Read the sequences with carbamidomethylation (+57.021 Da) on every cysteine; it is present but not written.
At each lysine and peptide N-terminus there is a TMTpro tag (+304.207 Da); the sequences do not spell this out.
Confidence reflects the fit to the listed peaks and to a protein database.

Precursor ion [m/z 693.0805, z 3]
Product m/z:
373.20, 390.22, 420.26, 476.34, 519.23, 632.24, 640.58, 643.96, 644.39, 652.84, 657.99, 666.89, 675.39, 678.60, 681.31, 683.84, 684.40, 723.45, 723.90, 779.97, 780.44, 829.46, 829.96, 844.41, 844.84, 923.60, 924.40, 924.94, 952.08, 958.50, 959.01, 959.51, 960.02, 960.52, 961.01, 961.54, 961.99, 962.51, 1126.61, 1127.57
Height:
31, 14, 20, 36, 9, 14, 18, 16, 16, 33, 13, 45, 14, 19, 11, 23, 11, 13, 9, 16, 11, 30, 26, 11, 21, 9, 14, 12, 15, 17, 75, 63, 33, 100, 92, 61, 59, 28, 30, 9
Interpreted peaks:
390.22 y4
632.24 y6
373.20 y7²⁺
1126.61 y11
829.46 y13²⁺
420.26 b1
476.34 b3²⁺
666.89 b7²⁺
723.45 b8²⁺
844.84 b10²⁺
952.08 b13²⁺
657.99 b7-H2O²⁺
519.23 y5 or b2
779.97 y12²⁺ or b9²⁺
923.60 b12²⁺ or a3
1127.57 y11 isotope
What it could be:
* DVKPGNILLETGGR - confident
Modifications: only the fixed ones
Formula: C79[13C]14H159N21[15N]4O27
Species: Streptomyces formicae
Observed mass: 2076.220 Da
Order taken from the database: V2-K3, P4-I7, L9-E10, T11-G13

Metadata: organism=Streptomyces formicae. Conditions of this sample: material: whole-cell biomass; medium: SFM agar; time: 5 days growth. Proteolysis: trypsin. The fragmentation method was CID, and the measurements were made on Orbitrap Eclipse. Fragment tolerance: 0.5 m/z.